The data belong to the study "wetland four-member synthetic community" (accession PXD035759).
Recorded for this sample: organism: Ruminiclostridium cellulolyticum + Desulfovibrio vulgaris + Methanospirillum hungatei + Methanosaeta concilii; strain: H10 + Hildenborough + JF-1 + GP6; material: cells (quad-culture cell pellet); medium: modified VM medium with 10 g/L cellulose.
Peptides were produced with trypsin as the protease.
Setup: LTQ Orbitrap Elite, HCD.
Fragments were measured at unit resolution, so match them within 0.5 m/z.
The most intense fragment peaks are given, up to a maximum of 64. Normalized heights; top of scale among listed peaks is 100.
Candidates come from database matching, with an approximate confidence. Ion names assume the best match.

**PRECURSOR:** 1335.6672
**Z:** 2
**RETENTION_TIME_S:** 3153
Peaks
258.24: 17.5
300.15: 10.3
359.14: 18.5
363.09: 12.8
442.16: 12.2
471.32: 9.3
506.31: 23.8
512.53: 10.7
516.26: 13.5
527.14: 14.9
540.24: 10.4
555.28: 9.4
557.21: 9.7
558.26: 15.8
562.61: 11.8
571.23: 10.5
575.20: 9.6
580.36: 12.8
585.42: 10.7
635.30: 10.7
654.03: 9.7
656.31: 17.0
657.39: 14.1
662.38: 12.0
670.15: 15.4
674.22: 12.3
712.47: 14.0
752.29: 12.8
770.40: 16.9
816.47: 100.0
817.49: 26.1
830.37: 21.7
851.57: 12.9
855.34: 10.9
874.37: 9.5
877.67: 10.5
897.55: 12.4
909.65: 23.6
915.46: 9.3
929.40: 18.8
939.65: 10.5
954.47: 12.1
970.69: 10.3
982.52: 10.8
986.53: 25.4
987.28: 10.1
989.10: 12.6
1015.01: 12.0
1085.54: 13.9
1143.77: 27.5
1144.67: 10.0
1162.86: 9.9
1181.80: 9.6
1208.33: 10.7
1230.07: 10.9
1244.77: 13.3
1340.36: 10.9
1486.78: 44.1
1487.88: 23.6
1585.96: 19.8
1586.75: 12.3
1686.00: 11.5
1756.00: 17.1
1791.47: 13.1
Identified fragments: y_4 at 506.31 | y_7 +PNV at 816.47 | y_10 +VDI at 1143.77 | y_11 +T at 1244.77 | y_14 +GNA at 1486.78 | y_15 +V at 1585.96 | y_17 +AV at 1756.00 | b_3 +DNE at 359.14 | b_5 +ES at 575.20 | b_6 +V at 674.22 | b_8 +IQ at 915.46 | b_9 +A at 986.53 | b_10 +V at 1085.54 | y_2-H2O at 258.24 | b_4-NH3 at 471.32 | b_5-H2O at 557.21 | b_5-NH3 at 558.26 | b_6-H2O at 656.31 | b_7-NH3 at 770.40 | y_7 isotope at 817.49 | y_10 isotope at 1144.67 | y_14 isotope at 1487.88
Interpretation: DNEESVIQAVVGNATVDIPNVMVEK (secure)
Chemical formula: C113H188N30O42S
Precursor mass error: -0.7 ppm
Matched intensity: 48%
Cleavages seen: 11 of 24
Protein match: Trigger factor (tig, B8I8F4)
Position in protein: 286-310
Observed mass: 2669.320 Da
Residues whose order the peaks leave open: D1-E3, E4-S5, I7-Q8, G12-A14, V16-I18, P19-V21, M22-K25